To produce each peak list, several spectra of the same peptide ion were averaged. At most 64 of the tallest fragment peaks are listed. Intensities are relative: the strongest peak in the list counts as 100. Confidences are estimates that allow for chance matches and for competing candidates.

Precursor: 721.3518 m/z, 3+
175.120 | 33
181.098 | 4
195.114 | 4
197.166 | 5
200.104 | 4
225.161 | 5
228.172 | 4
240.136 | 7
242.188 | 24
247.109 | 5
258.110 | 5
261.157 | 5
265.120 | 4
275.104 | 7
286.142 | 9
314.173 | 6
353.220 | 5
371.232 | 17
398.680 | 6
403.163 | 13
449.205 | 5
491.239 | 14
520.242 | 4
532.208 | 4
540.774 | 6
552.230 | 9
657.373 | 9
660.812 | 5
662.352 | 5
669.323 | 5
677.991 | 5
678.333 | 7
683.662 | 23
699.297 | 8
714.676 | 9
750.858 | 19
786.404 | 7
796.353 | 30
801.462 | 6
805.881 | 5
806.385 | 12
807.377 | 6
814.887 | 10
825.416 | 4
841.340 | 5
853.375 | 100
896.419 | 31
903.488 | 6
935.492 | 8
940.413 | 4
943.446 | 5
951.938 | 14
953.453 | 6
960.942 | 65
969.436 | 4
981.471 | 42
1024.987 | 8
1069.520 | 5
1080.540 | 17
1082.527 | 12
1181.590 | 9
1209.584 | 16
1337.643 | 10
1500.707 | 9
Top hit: LKEYQYQEVKGPFMMDR, high, 99%
Formula: C97H148N24O28S2; Calculated mass: 2161.0336 Da; Bonds covered: 14 of 16; From protein: Threonine--tRNA ligase (thrS, P0A8M3); Position in protein: 285-301; Species: Escherichia coli
Peak labels: y1 175.120, y4 552.230, y5 699.297, y6 796.353, y6^2 398.680, y7 853.375, y8 981.471, y8^2 491.239, y9 1080.540, y9^2 540.774, y10 1209.584, y11 1337.643, y11^2 669.323, y12 1500.707, y12^2 750.858, y13^2 814.887, y14^2 896.419, y15^2 960.942, y16^2 1024.987, y16^3 683.662, b2 242.188, b3 371.232, b5 662.352, b6 825.416, b8 1082.527, b9 1181.590, y11-NH3^2 660.812, y13-H2O^2 805.881, y15-H2O^2 951.938, b2-NH3 225.161, b3-H2O 353.220, int(VK) 228.172, int(QE) 258.110, int(YQEV) 520.242

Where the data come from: The analysed material came from Escherichia coli. Acquired with HCD fragmentation.